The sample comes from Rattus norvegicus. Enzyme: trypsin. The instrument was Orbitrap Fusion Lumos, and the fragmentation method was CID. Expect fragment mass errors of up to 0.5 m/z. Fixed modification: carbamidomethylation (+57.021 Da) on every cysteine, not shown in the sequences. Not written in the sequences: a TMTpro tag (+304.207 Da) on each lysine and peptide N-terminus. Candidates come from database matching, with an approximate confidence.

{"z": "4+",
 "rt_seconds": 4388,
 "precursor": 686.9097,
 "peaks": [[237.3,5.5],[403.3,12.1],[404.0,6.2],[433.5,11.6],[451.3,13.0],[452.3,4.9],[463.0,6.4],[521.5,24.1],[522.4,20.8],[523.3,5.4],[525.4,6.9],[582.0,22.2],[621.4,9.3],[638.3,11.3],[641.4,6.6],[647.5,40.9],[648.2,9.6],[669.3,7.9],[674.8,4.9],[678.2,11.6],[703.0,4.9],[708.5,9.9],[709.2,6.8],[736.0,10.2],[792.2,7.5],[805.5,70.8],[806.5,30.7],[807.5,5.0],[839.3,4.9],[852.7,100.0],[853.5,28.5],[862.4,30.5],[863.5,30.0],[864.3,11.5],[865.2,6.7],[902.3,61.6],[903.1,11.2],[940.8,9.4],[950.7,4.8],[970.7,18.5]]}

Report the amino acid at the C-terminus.
Lysine, written K.

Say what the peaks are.
451.3: y(1)
522.4: y(2)
621.4: y(3)
708.5: y(4)
805.5: y(5)
403.3: y(5)(2+)
521.5: y(7)(2+)
792.2: y(12)(2+)
940.8: y(15)(2+)
433.5: b(2)(2+)
525.4: b(4)(2+)
582.0: b(5)(2+)
852.7: b(10)(2+)
902.3: b(11)(2+)
970.7: b(12)(2+)
647.5: b(12)(3+)
452.3: y(1) isotope
523.3: y(2) isotope
806.5: y(5) isotope

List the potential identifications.
1) KQPSLPLSEDVHPSVAK	confident

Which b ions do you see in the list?
b2, b4, b5, b10, b11 and b12.

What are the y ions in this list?
y1, y2, y3, y4, y5, y7, y12 and y15.